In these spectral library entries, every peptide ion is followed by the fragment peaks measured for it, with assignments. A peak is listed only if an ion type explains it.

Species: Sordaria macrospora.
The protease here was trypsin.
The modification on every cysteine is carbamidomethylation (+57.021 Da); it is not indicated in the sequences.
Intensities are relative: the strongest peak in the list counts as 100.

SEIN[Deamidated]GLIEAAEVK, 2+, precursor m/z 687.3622
129.10 : 7% y1-H2O+; 147.11 : 9% y1+; 189.09 : 34% a2+; 215.14 : 4% EI-CO internal; 217.08 : 87% b2+
243.13 : 2% EI internal; 246.18 : 11% y2+; 286.14 : 16% IN[Deamidated]G internal; 330.17 : 4% b3+; 357.21 : 4% y3-H2O+
375.22 : 2% y3+; 385.21 : 3% IEAA internal; 399.22 : 8% IN[Deamidated]GL internal; 401.17 : 2% EAAE internal; 446.26 : 8% y4+
484.20 : 3% b5-H2O+; 517.30 : 15% y5+; 579.32 : 3% y11++; 597.29 : 2% b6-H2O+; 615.29 : 2% b6+
628.33 : 3% y6-H2O+; 646.34 : 31% y6+; 742.41 : 2% y7-NH3+; 759.42 : 35% y7+; 872.51 : 12% y8+
929.53 : 17% y9+; 1026.55 : 4% y10-H2O+; 1027.53 : 2% y10-NH3+; 1044.56 : 100% y10+; 1157.64 : 18% y11+
Reliability: 99%

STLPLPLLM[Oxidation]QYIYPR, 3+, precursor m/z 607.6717
136.08 : 37% Imm-Y; 161.09 : 12% a2+; 171.08 : 33% b2-H2O+; 175.12 : 39% y1+; 183.15 : 100% LP-CO internal
189.09 : 23% b2+; 211.14 : 70% LP internal; 255.14 : 11% y2-NH3+; 272.17 : 47% y2+; 284.16 : 56% b3-H2O+
324.23 : 19% LPL internal; 435.23 : 85% y3+; 548.32 : 76% y4+; 711.37 : 60% y5+; 839.45 : 24% y6+
986.46 : 16% y7+; 1035.56 : 17% y8-CH4SO+; 1309.70 : 35% y10+
Reliability: 99%

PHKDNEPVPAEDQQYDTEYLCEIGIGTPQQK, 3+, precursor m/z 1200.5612
257.16 : 6% y2-H2O+; 258.14 : 8% y2-NH3+; 275.17 : 9% y2+; 298.14 : 6% PAE internal; 354.18 : 9% PQQ internal
413.16 : 15% PAED internal; 478.24 : 4% b4+; 483.25 : 8% y4-NH3+; 500.28 : 96% y4+; 541.23 : 7% PAEDQ internal
592.29 : 4% b5+; 601.33 : 12% y5+; 640.34 : 15% y6-H2O+; 658.35 : 63% y6+; 669.28 : 12% PAEDQQ internal
704.30 : 6% b6-NH3+; 721.33 : 29% b6+; 771.43 : 16% y7+; 818.37 : 5% b7+; 828.45 : 81% y8+
889.45 : 6% a8+; 917.44 : 100% b8+; 941.54 : 29% y9+; 1070.58 : 18% y10+; 1085.55 : 6% b10+
1213.58 : 7% y11-NH3+; 1230.61 : 53% y11+; 1343.70 : 39% y12+; 1506.76 : 34% y13+; 1585.72 : 9% b14+
1635.80 : 11% y14+; 1851.87 : 9% y16+; 1863.81 : 11% b16+; 1964.84 : 5% b17+; 2014.94 : 15% y17+
2076.86 : 9% b18-NH3+; 2093.91 : 25% b18+; 2239.92 : 9% b19-NH3+; 2812.19 : 6% b24-NH3+
Reliability: 95%